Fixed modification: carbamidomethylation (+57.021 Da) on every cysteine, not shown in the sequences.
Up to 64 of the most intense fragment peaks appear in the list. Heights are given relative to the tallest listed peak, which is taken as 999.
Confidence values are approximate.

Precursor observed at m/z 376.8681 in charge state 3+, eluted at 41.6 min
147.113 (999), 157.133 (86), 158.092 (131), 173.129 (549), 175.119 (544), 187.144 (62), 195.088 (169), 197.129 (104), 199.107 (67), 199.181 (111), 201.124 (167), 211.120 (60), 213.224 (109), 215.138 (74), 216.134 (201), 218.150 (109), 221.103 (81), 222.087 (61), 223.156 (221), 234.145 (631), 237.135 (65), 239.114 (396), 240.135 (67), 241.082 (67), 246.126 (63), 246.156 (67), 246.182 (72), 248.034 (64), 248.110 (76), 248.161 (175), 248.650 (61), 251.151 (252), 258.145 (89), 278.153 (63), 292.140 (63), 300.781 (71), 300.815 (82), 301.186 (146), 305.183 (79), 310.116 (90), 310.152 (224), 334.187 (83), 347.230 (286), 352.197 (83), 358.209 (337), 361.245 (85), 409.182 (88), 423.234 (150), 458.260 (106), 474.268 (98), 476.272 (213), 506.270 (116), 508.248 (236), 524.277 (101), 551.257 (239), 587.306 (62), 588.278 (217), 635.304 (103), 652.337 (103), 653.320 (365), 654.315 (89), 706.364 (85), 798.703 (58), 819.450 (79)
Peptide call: ATHLTEELSK [confident]
PTMs: none
Elemental formula: C48H81N13O18
Error: +0.2 ppm
Matched intensity: 41%
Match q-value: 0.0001
Species: Rattus norvegicus
Precursor neutral mass: 1127.582 Da
Residues the ladder does not order: A1-H3
Fragment annotation: y1 = 147.113; y2 = 234.145; b6 = 653.320; y3 = 347.230; b3 = 310.152; y5-NH3 = 588.278; y4 = 476.272; y2-H2O = 216.134; b4 = 423.234; b5-H2O = 506.270; y4-H2O = 458.260; b6-H2O = 635.304; b5 = 524.277; y6 = 706.364; int. THL-H2O = 334.187; int. THL = 352.197; y7 = 819.450; b3-H2O = 292.140; y5-H2O = 587.306

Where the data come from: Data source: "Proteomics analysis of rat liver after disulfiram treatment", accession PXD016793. Derived from Rattus norvegicus. Sample details: strain: Sprague-Dawley; material: liver; treatment: none (standard diet alone); dose: 0 mg/kg body weight; medium: standard diet; time: 12 weeks. The digest was prepared with trypsin. How were the spectra acquired? On Q Exactive, using HCD.